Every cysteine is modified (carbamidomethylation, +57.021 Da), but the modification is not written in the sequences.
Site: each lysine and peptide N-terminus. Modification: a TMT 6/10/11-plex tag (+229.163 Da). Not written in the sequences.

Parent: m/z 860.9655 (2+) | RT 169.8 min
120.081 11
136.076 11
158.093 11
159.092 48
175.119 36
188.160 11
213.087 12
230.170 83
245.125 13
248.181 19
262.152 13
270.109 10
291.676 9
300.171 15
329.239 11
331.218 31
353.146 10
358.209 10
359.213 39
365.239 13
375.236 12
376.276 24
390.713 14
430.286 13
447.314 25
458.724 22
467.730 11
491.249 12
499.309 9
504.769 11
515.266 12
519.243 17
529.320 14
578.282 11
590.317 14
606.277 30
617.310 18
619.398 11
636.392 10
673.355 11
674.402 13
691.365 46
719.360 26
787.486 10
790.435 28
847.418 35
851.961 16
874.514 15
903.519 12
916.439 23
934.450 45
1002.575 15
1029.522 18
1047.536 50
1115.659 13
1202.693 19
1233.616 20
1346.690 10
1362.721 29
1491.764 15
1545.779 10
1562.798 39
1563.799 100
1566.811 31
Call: ECSLQSLWLLSR (confidence 99%)
PTMs: only the fixed ones; Chemical formula: C73[13C]4H126N19[15N]O22S; Precursor mass error: -0.9 ppm; Cleavages seen: 11 of 11; Protein: Telomerase protein component 1 (TEP1, Q99973); Position in protein: 1999-2010; Precursor neutral mass: 1719.916 Da; Residues the ladder does not order: none
Peak annotations: 175.12 -> y1+; 262.15 -> y2+; 375.24 -> y3+; 674.40 -> y5+; 787.49 -> y6+; 874.51 -> y7+; 1002.58 -> y8+; 1115.66 -> y9+; 1202.69 -> y10+; 1362.72 -> y11+; 359.21 -> b1+; 519.24 -> b2+; 606.28 -> b3+; 719.36 -> b4+; 847.42 -> b5+; 934.45 -> b6+; 1047.54 -> b7+; 1233.62 -> b8+; 1346.69 -> b9+; 158.09 -> y1-NH3+; 245.13 -> y2-NH3+; 358.21 -> y3-NH3+; 673.36 -> y11-NH3++; 916.44 -> b6-H2O+; 1029.52 -> b7-H2O+; 331.22 -> a1+; 491.25 -> a2+; 578.28 -> a3+; 691.37 -> a4+; 851.96 -> precursor-H2O++; 300.17 -> internal-LW; 159.09 -> immonium W; 230.17 -> cleaved tag

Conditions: The sample originates from Homo sapiens. Sample conditions: material: lung tissue; clinical group: never-smoker lung adenocarcinoma without EGFR or ALK alteration; extract: tryptic peptides, high-pH reversed-phase fraction, global proteome; fraction: 14. Protease: trypsin. Spectra were recorded on Q Exactive using HCD fragmentation.